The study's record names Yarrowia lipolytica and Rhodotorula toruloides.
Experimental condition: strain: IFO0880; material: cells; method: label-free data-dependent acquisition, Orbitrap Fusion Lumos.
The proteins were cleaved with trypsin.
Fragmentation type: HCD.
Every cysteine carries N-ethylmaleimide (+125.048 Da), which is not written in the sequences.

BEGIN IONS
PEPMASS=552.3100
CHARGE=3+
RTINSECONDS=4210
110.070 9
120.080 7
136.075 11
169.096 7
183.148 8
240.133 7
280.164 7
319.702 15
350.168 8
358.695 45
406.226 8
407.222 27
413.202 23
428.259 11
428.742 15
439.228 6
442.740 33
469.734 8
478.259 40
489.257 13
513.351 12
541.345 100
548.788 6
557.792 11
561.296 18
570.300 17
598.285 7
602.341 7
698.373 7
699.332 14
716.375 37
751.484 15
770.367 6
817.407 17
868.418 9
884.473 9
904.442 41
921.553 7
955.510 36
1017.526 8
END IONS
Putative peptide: RLTGLPLSTYFSATK
Estimated probability: 0.99
Modifications: none
Precursor error: -0.5 ppm
Backbone bonds with an ion: 6 of 14
Peak annotations: F immonium (120.080), Y immonium (136.075), b6++ (319.702), y6-NH3++ (350.168), y4 (406.226), b4 (428.259), a5 (513.351), b5 (541.345), y10-H2O++ (548.788), y10++ (557.792), y6-NH3 (699.332), b7 (751.484), y7 (817.407), y8 (904.442), b9-H2O (921.553), y9 (1017.526)